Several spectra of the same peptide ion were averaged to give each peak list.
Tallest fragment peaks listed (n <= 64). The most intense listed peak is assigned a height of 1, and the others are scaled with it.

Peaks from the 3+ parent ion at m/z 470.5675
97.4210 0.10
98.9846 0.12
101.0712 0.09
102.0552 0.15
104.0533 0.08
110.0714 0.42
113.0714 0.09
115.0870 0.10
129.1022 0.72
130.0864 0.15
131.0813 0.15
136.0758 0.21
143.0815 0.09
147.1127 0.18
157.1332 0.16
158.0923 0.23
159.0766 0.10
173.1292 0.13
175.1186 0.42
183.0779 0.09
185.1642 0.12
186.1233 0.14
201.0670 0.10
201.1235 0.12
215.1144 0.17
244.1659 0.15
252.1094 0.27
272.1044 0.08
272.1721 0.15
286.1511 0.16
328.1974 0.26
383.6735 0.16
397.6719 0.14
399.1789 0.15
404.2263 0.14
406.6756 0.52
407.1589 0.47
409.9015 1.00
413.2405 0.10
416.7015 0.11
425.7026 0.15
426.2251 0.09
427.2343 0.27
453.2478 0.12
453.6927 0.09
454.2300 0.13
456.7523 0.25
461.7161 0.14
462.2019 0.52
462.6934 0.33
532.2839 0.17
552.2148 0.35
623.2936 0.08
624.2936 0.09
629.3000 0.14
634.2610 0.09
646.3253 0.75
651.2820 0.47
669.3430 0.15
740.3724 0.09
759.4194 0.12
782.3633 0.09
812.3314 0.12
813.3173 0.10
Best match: NHADNVINQQTR
P(correct): 99%
Modified residues: none
Elemental formula: C56H92N22O21
Calculated monoisotopic mass: 1408.6807 Da
Share of listed intensity explained: 28%
Backbone bonds with an ion: 7 of 11
From protein: Soluble pyridine nucleotide transhydrogenase (sthA, P27306)
Residues: 88-99
Peak annotations: 101.0712 is imm. Q | 110.0714 is imm. H | 158.0923 is y1-NH3 | 175.1186 is y1 | 252.1094 is b2 | 404.2263 is y3 | 532.2839 is y4 | 552.2148 is b5 | 623.2936 is a6 | 629.3000 is y5-NH3 | 634.2610 is b6-NH3 | 646.3253 is y5 | 651.2820 is b6 | 759.4194 is y6

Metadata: The sample was sourced from Escherichia coli. The method of fragmentation was HCD.